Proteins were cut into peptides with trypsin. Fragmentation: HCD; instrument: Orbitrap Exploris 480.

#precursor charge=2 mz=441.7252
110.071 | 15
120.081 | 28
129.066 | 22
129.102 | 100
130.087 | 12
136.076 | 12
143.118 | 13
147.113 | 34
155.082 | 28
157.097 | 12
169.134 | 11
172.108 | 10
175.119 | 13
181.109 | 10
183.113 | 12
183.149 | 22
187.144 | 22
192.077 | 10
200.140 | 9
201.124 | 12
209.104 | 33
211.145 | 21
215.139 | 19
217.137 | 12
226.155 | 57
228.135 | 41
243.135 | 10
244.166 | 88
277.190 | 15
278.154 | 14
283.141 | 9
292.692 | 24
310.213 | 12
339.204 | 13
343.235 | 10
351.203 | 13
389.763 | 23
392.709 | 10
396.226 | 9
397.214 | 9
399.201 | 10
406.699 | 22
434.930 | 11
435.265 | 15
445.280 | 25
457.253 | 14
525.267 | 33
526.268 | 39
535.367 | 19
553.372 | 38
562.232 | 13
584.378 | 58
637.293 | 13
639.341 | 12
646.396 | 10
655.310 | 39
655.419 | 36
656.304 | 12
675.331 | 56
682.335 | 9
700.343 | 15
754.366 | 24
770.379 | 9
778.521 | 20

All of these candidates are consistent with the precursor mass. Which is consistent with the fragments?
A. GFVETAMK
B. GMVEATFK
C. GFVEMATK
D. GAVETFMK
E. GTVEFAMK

Candidate D.

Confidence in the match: 99%
Peaks accounted for:
y1-H2O 129.102
b3 228.135
y5 655.310
y4 526.268
y1 147.113
F immonium 120.081
b2 129.066
y2 278.154
y1-NH3 130.087
a3 200.140